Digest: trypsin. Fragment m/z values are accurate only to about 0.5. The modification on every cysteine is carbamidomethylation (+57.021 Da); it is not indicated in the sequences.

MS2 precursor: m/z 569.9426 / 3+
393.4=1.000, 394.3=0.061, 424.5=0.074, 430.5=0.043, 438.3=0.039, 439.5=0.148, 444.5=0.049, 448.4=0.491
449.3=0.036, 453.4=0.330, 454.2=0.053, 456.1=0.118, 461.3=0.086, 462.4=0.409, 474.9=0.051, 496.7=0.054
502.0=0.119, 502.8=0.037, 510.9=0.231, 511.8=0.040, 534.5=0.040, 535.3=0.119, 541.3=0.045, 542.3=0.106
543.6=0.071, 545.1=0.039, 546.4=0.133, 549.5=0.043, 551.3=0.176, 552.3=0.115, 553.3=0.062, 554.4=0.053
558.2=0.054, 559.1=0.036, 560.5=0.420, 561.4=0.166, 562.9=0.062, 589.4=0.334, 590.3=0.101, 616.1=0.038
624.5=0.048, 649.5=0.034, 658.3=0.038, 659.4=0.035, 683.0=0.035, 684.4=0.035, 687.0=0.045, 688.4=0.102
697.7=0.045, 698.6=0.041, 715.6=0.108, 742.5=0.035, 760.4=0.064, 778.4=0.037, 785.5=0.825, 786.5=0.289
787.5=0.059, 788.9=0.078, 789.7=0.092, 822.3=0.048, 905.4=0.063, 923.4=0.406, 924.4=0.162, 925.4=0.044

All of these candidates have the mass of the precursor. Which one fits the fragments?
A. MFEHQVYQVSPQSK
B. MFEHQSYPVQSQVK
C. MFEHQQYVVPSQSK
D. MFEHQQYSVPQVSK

B fits best.

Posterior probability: 99%
Peak annotations:
m/z 461.3: y4
m/z 589.4: y5
m/z 688.4: y6
m/z 785.5: y7
m/z 393.4: y7^2
m/z 474.9: y8^2
m/z 715.6: y12^2
m/z 760.4: b6
m/z 923.4: b7
m/z 462.4: b7^2
m/z 510.9: b8^2
m/z 560.5: b9^2
m/z 905.4: b7-18
m/z 453.4: b7-18^2
m/z 502.0: b8-18^2
m/z 551.3: b9-18^2
m/z 590.3: y5 iso1
m/z 786.5: y7 iso1
m/z 924.4: b7 iso1